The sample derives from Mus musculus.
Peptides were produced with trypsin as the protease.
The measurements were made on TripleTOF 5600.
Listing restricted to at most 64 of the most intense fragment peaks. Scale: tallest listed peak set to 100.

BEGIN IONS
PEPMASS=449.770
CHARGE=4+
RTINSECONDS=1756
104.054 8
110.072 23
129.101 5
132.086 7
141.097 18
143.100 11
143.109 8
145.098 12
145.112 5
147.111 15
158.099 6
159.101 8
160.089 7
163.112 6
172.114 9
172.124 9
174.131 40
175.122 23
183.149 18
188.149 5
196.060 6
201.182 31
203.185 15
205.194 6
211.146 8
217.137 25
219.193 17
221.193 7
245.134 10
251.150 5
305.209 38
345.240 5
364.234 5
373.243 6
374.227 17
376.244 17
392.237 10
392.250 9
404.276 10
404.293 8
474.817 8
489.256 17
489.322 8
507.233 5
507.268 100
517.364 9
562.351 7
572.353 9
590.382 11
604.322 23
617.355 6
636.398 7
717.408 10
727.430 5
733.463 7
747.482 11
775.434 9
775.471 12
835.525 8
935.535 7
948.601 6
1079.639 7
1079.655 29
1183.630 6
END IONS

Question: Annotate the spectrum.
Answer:
| m/z | ion |
|---|---|
| 175.122 | y1 |
| 835.525 | y4 |
| 948.601 | y5 |
| 474.817 | y5(2+) |
| 1079.655 | y6 |
| 392.250 | b1 |
| 507.268 | b2 |
| 604.322 | b3 |
| 717.408 | b4 |
| 636.398 | y8-H2O(2+) |
| 489.256 | b2-H2O |
| 104.054 | immonium M |

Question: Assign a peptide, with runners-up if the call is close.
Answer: (itraq8)-SDPIMLLK(itraq8)DR
Reliability: very high
Runners-up: none close

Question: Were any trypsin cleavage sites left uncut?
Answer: Yes; the enzyme missed 1, after K8.

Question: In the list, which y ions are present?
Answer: y1, y4, y5 and y6.